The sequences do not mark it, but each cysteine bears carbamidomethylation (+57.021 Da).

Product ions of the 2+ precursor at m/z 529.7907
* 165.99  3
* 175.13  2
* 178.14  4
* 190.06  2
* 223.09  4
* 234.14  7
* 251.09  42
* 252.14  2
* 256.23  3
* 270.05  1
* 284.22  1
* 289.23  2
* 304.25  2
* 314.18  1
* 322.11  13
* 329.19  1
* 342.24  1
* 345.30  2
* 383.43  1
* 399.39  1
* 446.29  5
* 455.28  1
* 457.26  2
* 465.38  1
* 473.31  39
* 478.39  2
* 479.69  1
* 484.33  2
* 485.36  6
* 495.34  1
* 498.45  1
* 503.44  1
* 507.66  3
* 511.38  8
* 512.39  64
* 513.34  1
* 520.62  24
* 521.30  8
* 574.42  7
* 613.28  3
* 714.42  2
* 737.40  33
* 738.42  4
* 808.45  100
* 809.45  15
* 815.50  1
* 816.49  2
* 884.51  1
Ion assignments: {"y(3) +GLR": 345.30, "y(4) +T": 446.29, "y(5) +Q": 574.42, "y(6) +Y": 737.40, "y(7) +A": 808.45, "y(8) 2+ +H": 473.31, "b(2) +LH": 251.09, "b(3) +A": 322.11, "b(4) +Y": 485.36, "b(5) +Q": 613.28, "a(2)": 223.09, "a(4)": 457.26, "p-H2O 2+": 520.62, "y(6) M+1": 738.42, "y(7) M+1": 809.45}
Top hit: LHAYQTGLR 99%
Mods: none | Precursor mass error: -0.0 ppm | Explained intensity: 69% | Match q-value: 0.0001 | Taxon: Bacillus subtilis | Order not fixed by the main ion series: G7-R9

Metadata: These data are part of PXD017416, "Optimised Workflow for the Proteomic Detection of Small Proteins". Species: Bacillus subtilis subsp. subtilis str. 168. Recorded for this sample: strain: 168 trp+; material: cells; extract: trypsin digest; method: LTQ Orbitrap Elite, CID. enzyme=trypsin. MS2 fragmentation method: CID. Fragment tolerance: 0.5 m/z.